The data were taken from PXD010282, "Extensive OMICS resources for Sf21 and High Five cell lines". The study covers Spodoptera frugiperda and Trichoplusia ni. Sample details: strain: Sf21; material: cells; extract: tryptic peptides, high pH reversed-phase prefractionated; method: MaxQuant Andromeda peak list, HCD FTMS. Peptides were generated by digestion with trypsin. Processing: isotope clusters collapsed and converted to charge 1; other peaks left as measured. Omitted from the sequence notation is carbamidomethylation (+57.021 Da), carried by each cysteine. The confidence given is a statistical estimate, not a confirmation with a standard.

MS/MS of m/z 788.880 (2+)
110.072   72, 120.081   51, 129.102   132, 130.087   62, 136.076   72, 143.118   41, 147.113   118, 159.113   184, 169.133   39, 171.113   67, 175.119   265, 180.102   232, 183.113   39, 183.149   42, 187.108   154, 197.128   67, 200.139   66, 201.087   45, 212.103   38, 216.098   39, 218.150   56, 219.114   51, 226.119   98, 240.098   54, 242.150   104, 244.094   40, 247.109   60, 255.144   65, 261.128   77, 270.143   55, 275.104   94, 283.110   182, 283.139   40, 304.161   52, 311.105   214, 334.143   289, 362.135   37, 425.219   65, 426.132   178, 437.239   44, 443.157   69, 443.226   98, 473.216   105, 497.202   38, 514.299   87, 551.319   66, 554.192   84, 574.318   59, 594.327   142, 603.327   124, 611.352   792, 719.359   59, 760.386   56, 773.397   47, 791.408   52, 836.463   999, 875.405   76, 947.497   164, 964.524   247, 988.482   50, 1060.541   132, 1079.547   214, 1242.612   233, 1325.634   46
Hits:
1. SVM[+15.9949]YDQPQPPLER isolated at M+1 (prob. 0.90)
PTMs: oxidation on M3
Bonds covered: 9 of 12
Neutral mass: 1575.745 Da (M+1 peak)
Identified fragments:
110.072   72 (?), 120.081   51 (?), 129.102   132 (?), 130.087   62 (?), 136.076   72 (imm Y), 143.118   41 (?), 147.113   118 (?), 159.113   184 (a2), 169.133   39 (?), 171.113   67 (?), 175.119   265 (y1), 180.102   232 (?), 183.113   39 (?), 183.149   42 (?), 187.108   154 (b2), 197.128   67 (?), 200.139   66 (?), 201.087   45 (?), 212.103   38 (?), 216.098   39 (internal DQ-CO), 218.150   56 (?), 219.114   51 (?), 226.119   98 (internal QP), 240.098   54 (?), 242.150   104 (?), 244.094   40 (internal DQ), 247.109   60 (internal VM[+15.9949]), 255.144   65 (?), 261.128   77 (?), 270.143   55 (b3-CH4SO), 275.104   94 (?), 283.110   182 (internal M[+15.9949]Y-CO), 283.139   40 (?), 304.161   52 (y2), 311.105   214 (internal M[+15.9949]Y), 334.143   289 (b3), 362.135   37 (?), 425.219   65 (?), 426.132   178 (internal M[+15.9949]YD), 437.239   44 (internal PPLE), 443.157   69 (?), 443.226   98 (?), 473.216   105 (?), 497.202   38 (b4), 514.299   87 (y4), 551.319   66 (?), 554.192   84 (internal M[+15.9949]YDQ), 574.318   59 (?), 594.327   142 (y5-NH3), 603.327   124 (?), 611.352   792 (y5), 719.359   59 (?), 760.386   56 (?), 773.397   47 (?), 791.408   52 (?), 836.463   999 (y7), 875.405   76 (?), 947.497   164 (y8-NH3), 964.524   247 (y8), 988.482   50 (?), 1060.541   132 (?), 1079.547   214 (y9), 1242.612   233 (y10), 1325.634   46 (?)